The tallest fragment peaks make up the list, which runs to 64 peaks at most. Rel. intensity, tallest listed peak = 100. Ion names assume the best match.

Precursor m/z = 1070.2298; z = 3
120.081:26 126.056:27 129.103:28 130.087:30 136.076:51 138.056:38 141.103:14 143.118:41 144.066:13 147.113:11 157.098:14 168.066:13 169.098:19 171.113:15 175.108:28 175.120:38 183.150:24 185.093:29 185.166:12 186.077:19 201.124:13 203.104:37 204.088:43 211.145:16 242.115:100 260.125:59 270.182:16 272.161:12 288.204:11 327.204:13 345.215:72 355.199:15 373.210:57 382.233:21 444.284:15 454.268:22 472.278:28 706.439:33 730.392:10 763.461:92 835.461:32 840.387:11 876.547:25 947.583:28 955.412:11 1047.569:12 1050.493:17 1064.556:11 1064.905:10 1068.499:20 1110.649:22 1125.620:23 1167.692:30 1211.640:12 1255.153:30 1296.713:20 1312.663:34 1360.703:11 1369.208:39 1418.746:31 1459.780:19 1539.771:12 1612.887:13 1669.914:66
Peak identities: {"175.120": "y1", "288.204": "y2", "763.461": "y6", "382.233": "y6^2+", "876.547": "y7", "947.583": "y8", "1110.649": "y9", "1296.713": "y11", "1459.780": "y12", "730.392": "y12^2+", "1669.914": "y14", "835.461": "y14^2+", "1047.569": "y18^2+", "1125.620": "y20^2+", "1211.640": "y22^2+", "1255.153": "y23^2+", "1312.663": "y24^2+", "1369.208": "y25^2+", "1418.746": "y26^2+", "203.104": "b2", "260.125": "b3", "373.210": "b4", "472.278": "b5", "1539.771": "b16", "1360.703": "y25-17^2+", "185.093": "b2-18", "242.115": "b3-18", "355.199": "b4-18", "454.268": "b5-18", "175.108": "a2", "345.215": "a4", "444.284": "a5", "1064.556": "prec-17^3+", "129.103": "int(GV-28)", "143.118": "int(GI-28)", "157.098": "int(GV)", "171.113": "int(GI)", "183.150": "int(PI-28)", "201.124": "int(TV)", "211.145": "int(PI)", "270.182": "int(GIV)", "272.161": "int(TGI)", "136.076": "imm Y"}
ID: TTGIVLDSGDGVSHTVPIYEGYALPH(cam)AILR (0.70)
Measured neutral mass: 3207.668 Da

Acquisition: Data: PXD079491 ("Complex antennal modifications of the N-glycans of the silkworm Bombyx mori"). The sample analysed here came from Bombyx mori. Sample conditions: extract: HILIC glycopeptide enrichment, trypsin in-solution digest. The peptides result from digestion with trypsin. The instrument in this experiment was Q Exactive HF; ions were fragmented by HCD.